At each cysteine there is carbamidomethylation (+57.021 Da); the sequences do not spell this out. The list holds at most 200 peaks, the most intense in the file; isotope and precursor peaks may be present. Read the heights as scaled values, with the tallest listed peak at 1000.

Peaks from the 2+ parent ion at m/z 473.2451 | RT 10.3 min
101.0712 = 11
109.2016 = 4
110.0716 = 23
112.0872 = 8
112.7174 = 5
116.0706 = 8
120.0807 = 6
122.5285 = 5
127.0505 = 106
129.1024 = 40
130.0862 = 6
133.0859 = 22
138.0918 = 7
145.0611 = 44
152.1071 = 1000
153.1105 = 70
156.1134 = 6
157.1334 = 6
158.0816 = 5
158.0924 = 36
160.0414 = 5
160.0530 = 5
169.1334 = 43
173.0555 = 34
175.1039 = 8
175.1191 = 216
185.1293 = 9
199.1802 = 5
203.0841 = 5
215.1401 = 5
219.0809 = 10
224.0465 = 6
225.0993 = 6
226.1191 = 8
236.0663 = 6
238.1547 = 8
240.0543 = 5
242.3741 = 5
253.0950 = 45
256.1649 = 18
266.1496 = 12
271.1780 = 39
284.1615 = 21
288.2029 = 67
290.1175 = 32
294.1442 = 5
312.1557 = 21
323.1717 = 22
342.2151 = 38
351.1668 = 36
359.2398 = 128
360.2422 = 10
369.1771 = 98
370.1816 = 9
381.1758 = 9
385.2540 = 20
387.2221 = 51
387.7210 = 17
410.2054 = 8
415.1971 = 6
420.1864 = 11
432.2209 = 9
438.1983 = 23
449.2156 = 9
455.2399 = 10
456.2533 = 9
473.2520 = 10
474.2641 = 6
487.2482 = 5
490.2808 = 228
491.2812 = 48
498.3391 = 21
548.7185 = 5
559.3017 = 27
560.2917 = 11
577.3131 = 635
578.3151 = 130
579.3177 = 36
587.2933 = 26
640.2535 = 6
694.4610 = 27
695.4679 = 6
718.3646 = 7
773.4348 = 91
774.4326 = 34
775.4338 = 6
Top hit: GDK(cr)SMALR
Match probability: 0.99
Modifications: crotonylation on K3
Precursor mass error: +0.7 ppm
Explained intensity: 57%
Cleavages seen: 6 of 7
Organism: Escherichia coli
Residues whose order the peaks leave open: G1-D2
Fragment assignments: 112.0872 [R-NH3 immonium]; 145.0611 [a2]; 157.1334 [int(AL-CO)]; 158.0924 [y1-NH3]; 173.0555 [b2]; 175.1191 [y1]; 185.1293 [int(AL)]; 203.0841 [int(MA)]; 219.0809 [int(SM)]; 256.1649 [int(K(cr)S-CO)]; 266.1496 [int(K(cr)S-H2O)]; 271.1780 [y2-NH3]; 284.1615 [int(K(cr)S)]; 288.2029 [y2]; 290.1175 [int(SMA)]; 312.1557 [int(DK(cr))]; 342.2151 [y3-NH3]; 351.1668 [b3-H2O]; 359.2398 [y3]; 360.2422 [y3 13C]; 369.1771 [b3]; 370.1816 [b3 13C]; 387.2221 [y6++]; 387.7210 [y6++ 13C]; 438.1983 [b4-H2O]; 490.2808 [y4]; 491.2812 [y4 13C]; 559.3017 [y5-H2O]; 560.2917 [y5-NH3]; 577.3131 [y5]; 578.3151 [y5 13C]; 579.3177 [y5 13C2]; 773.4348 [y6]; 774.4326 [y6 13C]; 775.4338 [y6 13C2]

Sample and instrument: Taxonomy: Escherichia coli. The study asks whether lysine crotonylation occurs in Escherichia coli and how the crotonyltransferase YjgM affects polymyxin resistance through crotonylation of PmrA. Crotonylated peptides were enriched from whole-cell protein digests and analysed by LC-MS/MS. Only one wild-type run is deposited here. Recorded for this sample: material: whole-cell protein; genotype: wild type; extract: crotonyl-lysine peptide enrichment. Peptides were generated by digestion with trypsin. Instrument: Q Exactive; fragmentation: HCD.